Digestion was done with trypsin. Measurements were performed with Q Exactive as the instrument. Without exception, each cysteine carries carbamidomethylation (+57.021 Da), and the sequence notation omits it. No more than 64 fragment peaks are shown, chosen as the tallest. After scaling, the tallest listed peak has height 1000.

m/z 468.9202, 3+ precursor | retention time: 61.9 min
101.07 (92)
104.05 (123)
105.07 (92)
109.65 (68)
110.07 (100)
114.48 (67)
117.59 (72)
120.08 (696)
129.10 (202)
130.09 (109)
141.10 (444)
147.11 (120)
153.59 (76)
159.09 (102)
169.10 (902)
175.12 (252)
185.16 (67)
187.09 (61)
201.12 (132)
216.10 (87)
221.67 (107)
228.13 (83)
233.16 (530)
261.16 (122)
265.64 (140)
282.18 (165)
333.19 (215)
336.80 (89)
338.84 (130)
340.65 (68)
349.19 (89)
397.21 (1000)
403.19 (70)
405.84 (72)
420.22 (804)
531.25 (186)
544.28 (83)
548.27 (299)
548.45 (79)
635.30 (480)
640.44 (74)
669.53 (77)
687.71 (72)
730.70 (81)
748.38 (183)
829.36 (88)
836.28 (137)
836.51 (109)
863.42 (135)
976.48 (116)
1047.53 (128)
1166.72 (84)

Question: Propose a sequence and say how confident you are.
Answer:
* IFPAIDISQSGTR: 0.99

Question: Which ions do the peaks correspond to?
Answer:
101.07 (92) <Imm-Q>
104.05 (123) <?>
105.07 (92) <?>
109.65 (68) <?>
110.07 (100) <?>
114.48 (67) <?>
117.59 (72) <?>
120.08 (696) <Imm-F>
129.10 (202) <?>
130.09 (109) <?>
141.10 (444) <internal-PA-CO>
147.11 (120) <?>
153.59 (76) <?>
159.09 (102) <?>
169.10 (902) <internal-PA>
175.12 (252) <y1>
185.16 (67) <?>
187.09 (61) <?>
201.12 (132) <internal-IS>
216.10 (87) <internal-SQ>
221.67 (107) <?>
228.13 (83) <?>
233.16 (530) <a2>
261.16 (122) <b2>
265.64 (140) <y5-H2O++>
282.18 (165) <internal-PAI>
333.19 (215) <y3>
336.80 (89) <?>
338.84 (130) <?>
340.65 (68) <?>
349.19 (89) <?>
397.21 (1000) <internal-PAID>
403.19 (70) <y4-NH3>
405.84 (72) <?>
420.22 (804) <y4>
531.25 (186) <y5-NH3>
544.28 (83) <?>
548.27 (299) <y5>
548.45 (79) <?>
635.30 (480) <y6>
640.44 (74) <?>
669.53 (77) <?>
687.71 (72) <?>
730.70 (81) <?>
748.38 (183) <y7>
829.36 (88) <?>
836.28 (137) <?>
836.51 (109) <?>
863.42 (135) <y8>
976.48 (116) <?>
1047.53 (128) <y10>
1166.72 (84) <?>

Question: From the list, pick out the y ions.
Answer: y1, y3, y4, y5, y6, y7, y8 and y10.

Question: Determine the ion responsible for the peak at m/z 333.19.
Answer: Ion y3 is the peak at m/z 333.19: the last 3 residues (GTR), charge 1+.

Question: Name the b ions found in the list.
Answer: b2.